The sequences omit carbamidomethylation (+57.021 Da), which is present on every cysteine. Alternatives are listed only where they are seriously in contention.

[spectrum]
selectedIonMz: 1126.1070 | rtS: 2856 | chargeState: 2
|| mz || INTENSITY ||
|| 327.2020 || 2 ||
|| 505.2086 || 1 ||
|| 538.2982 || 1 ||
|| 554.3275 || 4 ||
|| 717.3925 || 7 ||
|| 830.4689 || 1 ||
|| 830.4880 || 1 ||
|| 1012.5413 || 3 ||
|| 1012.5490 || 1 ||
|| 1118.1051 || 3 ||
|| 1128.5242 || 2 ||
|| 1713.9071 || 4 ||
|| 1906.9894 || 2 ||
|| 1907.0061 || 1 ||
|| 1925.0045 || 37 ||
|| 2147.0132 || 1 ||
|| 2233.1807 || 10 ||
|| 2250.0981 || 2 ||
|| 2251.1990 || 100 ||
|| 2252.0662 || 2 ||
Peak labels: y(5)+ at 554.3275; y(6)+ +Y at 717.3925; y(7)+ +I at 830.4689; y(15)+ at 1713.9071; y(17)+ +PN at 1925.0045; y(18)++ +V at 1012.5413; b(3)+ +QVV at 327.2020; b(5)+ +PN at 538.2982; y(17)-H2O+ at 1906.9894; p+ at 2251.1990
Proposed sequence: QVVPNPTNQ[+0.9840]TDILIYPNPVK (50%); alternatively QVVPNPTN[+0.9840]QTDILIYPNPVK (35%); alternatively anything else (15%)
Neutral mass: 2250.199 Da

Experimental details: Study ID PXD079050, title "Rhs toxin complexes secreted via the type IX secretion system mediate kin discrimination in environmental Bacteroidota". Sample origin: Chryseobacterium nematophagum. Experimental condition: material: culture supernatant (secreted proteins); genotype: wild type; time: overnight culture; extract: TCA precipitation. Protein digestion was performed with trypsin. Instrument for these spectra: timsTOF HT.